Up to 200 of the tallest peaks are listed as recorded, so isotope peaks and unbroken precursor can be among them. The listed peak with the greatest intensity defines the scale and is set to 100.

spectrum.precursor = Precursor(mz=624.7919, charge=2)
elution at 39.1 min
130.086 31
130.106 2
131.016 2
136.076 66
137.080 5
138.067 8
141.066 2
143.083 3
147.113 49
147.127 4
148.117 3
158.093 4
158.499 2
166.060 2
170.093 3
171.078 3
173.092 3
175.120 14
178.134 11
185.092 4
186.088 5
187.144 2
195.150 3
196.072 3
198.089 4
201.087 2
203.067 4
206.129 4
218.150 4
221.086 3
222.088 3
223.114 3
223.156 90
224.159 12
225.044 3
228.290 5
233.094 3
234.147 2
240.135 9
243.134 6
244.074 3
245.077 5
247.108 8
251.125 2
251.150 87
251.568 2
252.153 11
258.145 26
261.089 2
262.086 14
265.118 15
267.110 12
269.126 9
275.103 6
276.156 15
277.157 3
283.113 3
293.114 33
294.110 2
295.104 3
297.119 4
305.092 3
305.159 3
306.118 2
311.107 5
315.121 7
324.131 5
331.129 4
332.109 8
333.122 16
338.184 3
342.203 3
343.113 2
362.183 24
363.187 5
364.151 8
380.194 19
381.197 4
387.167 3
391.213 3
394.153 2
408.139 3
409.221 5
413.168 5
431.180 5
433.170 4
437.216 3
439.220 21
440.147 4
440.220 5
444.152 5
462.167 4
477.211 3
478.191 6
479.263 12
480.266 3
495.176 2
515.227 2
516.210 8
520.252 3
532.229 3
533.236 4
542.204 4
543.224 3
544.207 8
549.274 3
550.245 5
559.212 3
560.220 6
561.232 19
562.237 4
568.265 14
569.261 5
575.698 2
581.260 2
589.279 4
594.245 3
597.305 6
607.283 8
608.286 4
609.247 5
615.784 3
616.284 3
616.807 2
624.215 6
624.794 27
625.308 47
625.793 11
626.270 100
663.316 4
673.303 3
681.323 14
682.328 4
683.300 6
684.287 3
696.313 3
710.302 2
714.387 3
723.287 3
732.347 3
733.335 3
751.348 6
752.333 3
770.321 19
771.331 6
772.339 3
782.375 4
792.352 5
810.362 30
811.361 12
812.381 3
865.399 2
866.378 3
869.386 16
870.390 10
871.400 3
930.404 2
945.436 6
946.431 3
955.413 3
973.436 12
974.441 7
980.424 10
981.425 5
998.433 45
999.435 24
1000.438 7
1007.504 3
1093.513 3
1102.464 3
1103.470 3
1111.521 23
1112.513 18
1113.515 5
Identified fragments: 147.113 = y1 | 276.156 = y2 | 439.220 = y3 | 568.265 = y4 | 683.300 = y5 | 770.321 = y6 | 869.386 = y7 | 998.433 = y8 | 1111.521 = y9 | 251.150 = b2 | 380.194 = b3 | 479.263 = b4 | 681.323 = b6 | 810.362 = b7 | 973.436 = b8 | 1102.464 = b9 | 130.086 = y1-NH3 | 258.145 = y2-H2O | 550.245 = y4-H2O | 980.424 = y8-H2O | 1093.513 = y9-H2O | 362.183 = b3-H2O | 663.316 = b6-H2O | 792.352 = b7-H2O | 955.413 = b8-H2O | 223.156 = a2 | 782.375 = a7 | 945.436 = a8 | 615.784 = precursor-H2O++ | 624.794 = precursor++ | 203.067 = int. SD | 243.134 = int. LE | 245.077 = int. DE | 265.118 = int. EY-CO | 275.103 = int. EY-H2O | 293.114 = int. EY | 332.109 = int. SDE | 342.203 = int. LEV | 408.139 = int. DEY | 431.180 = int. EVSD | 495.176 = int. SDEY | 136.076 = Y immonium | 137.080 = Y immonium iso1 | 148.117 = y1 iso1 | 224.159 = a2 iso1 | 252.153 = b2 iso1 | 277.157 = y2 iso1 | 363.187 = b3-H2O iso1 | 381.197 = b3 iso1 | 440.220 = y3 iso1 | 480.266 = b4 iso1 | 616.284 = precursor-H2O++ iso1 | 682.328 = b6 iso1 | 771.331 = y6 iso1 | 772.339 = y6 iso2 | 811.361 = b7 iso1 | 870.390 = y7 iso1 | 871.400 = y7 iso2 | 974.441 = b8 iso1 | 981.425 = y8-H2O iso1 | 999.435 = y8 iso1 | 1000.438 = y8 iso2 | 1103.470 = b9 iso1
Leading candidate: HLEVSDEYEK (almost certain, 99%)
Modified residues: none
Mass error: +1.8 ppm
Backbone bonds with an ion: 9 of 9
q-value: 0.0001
From protein: Kinesin-like protein 14A (100145908, A1E130)
Species: Bombyx mori
Observed mass: 1247.569 Da
Residues the ladder does not order: none

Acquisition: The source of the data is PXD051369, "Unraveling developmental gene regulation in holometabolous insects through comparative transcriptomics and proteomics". Origin (species): Bombyx mori. Sample conditions: material: whole animal; time: egg, freshly laid (white); stage: egg. Digestion was done with trypsin. The instrument was Orbitrap Exploris 480, and the fragmentation method was HCD.